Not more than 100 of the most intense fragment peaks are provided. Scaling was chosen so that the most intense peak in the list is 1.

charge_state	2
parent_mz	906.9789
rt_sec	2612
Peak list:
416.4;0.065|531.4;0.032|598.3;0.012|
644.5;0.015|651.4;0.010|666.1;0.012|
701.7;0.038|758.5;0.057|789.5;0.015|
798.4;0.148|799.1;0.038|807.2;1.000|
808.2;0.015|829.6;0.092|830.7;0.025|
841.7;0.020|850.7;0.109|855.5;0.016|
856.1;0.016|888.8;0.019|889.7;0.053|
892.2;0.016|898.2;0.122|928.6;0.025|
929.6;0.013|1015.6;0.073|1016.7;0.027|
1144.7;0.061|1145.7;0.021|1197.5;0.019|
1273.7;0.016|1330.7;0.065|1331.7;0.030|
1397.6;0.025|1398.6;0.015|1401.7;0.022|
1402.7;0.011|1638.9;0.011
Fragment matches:
| m/z | ion |
|---|---|
| 416.4 | y3 |
| 531.4 | y4 |
| 644.5 | y5 |
| 758.5 | y6 |
| 829.6 | y7 |
| 928.6 | y8 |
| 1015.6 | y9 |
| 1144.7 | y10 |
| 1330.7 | y12 |
| 1401.7 | y13 |
| 701.7 | y13(2+) |
| 807.2 | y15(2+) |
| 850.7 | y16(2+) |
| 798.4 | b8 |
| 1397.6 | b14 |
| 1638.9 | b16 |
| 651.4 | b7-H2O |
| 898.2 | precursor-H2O(2+) |
| 830.7 | y7 13C |
| 929.6 | y8 13C |
| 1016.7 | y9 13C |
| 1145.7 | y10 13C |
| 1331.7 | y12 13C |
| 1398.6 | b14 13C |
| 1402.7 | y13 13C |
Candidate: ISPNAGEESVANIDKLR 0.99
Modifications: none
Molecular formula: C76H129N23O28
Monoisotopic mass: 1811.9377 Da
Explained intensity: 89%
Backbone bonds with an ion: 13 of 16
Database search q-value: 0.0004
Stretches of unproven order: P3-N4, G6-E7, K15-L16

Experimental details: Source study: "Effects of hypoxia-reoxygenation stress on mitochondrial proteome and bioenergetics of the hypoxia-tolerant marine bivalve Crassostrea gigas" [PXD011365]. Species of origin: Magallana gigas. Sample conditions: material: gill mitochondria. The peptides come from proteins digested with trypsin. For these spectra the fragmentation method was CID. The fragment scans are low resolution (about ±0.5 m/z).